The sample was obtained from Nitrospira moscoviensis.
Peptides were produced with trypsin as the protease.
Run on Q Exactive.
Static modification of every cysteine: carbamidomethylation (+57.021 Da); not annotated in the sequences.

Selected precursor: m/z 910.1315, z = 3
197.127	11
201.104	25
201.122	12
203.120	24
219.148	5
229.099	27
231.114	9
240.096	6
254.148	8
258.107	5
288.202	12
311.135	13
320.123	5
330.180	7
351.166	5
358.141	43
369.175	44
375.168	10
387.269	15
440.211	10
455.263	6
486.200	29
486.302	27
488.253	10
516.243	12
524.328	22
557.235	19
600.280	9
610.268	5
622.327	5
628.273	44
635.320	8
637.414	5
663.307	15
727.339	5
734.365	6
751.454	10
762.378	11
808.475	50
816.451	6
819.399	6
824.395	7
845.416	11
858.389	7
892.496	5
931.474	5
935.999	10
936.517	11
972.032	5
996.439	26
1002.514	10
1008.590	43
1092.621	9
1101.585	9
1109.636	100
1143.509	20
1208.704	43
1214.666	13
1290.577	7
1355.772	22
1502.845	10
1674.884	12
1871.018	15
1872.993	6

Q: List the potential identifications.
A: VMPMEQAAPVGDFFVTVTGNIHVIR
Estimated probability: 99%
Alternative assignments: none

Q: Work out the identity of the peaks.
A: 288.202 -> y2; 387.269 -> y3; 524.328 -> y4; 637.414 -> y5; 751.454 -> y6; 808.475 -> y7; 455.263 -> y8(2+); 1008.590 -> y9; 1109.636 -> y10; 1208.704 -> y11; 1355.772 -> y12; 1502.845 -> y13; 1674.884 -> y15; 1871.018 -> y17; 935.999 -> y17(2+); 231.114 -> b2; 858.389 -> b8; 892.496 -> y8-NH3; 1092.621 -> y10-NH3; 203.120 -> a2; 197.127 -> PV internal; 201.104 -> MP-CO internal; 201.122 -> VT internal; 229.099 -> MP internal; 240.096 -> EQ-H2O internal; 254.148 -> PVG internal; 258.107 -> EQ internal; 320.123 -> GDF internal; 358.141 -> PME internal; 369.175 -> PVGD internal; 486.200 -> PMEQ internal; 516.243 -> PVGDF internal; 557.235 -> PMEQA internal; 628.273 -> PMEQAA internal; 663.307 -> PVGDFF internal